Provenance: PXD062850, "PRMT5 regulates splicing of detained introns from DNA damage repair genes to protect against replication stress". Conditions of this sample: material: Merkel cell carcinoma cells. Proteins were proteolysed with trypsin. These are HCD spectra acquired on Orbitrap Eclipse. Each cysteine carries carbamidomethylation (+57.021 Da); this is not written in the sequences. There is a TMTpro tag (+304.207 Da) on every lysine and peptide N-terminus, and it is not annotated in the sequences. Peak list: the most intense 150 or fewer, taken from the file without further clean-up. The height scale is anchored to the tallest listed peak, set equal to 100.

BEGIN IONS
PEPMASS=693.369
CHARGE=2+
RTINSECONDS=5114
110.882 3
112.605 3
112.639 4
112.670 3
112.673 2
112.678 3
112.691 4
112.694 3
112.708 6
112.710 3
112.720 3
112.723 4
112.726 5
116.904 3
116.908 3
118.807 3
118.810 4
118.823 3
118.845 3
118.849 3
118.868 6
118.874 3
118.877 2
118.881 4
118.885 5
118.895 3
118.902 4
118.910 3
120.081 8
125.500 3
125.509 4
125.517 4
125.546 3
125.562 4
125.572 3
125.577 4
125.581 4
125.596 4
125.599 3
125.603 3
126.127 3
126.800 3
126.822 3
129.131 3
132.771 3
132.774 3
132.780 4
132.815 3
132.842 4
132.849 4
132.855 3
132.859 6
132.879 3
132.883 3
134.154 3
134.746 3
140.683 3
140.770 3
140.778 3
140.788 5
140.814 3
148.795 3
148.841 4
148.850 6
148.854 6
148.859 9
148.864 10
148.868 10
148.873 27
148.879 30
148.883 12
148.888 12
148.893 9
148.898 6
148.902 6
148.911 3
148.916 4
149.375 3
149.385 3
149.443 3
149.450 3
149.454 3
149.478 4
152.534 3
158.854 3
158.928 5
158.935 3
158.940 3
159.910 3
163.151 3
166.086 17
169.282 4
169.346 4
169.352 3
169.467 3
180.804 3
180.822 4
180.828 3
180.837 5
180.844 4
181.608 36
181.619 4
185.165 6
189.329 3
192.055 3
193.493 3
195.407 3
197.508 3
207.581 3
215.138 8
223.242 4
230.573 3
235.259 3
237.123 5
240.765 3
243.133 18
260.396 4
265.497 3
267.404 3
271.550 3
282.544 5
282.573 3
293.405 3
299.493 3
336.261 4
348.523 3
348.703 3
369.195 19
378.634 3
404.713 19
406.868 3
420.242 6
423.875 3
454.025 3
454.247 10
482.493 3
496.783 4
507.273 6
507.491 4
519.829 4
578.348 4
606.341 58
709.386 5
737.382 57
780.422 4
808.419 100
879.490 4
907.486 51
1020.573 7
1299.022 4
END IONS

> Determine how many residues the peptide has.
10 residues.

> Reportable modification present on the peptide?
No modifications to list.

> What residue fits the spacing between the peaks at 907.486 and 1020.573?
That is a gap of 113.087, so it matches leucine or isoleucine (L/I) (residue mass 113.084).

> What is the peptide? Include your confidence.
DSVMAVLEAF (secure)

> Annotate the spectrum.
  808.419 b5
  606.341 b3
  737.382 b4
  907.486 b6
  166.086 y1
  120.081 imm. F
  1020.573 b7
  507.273 b2
  420.242 b1
  237.123 y2
  709.386 a4
  780.422 a5
  879.490 a6
  578.348 a3
  134.154 reporter ion
  129.131 reporter ion
  126.127 reporter ion

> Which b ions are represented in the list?
b1, b2, b3, b4, b5, b6 and b7.

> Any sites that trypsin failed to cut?
Zero missed sites.

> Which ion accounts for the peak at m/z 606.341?
m/z 606.341 is assigned as b3, that is, the first 3 residues (DSV), charge 1+.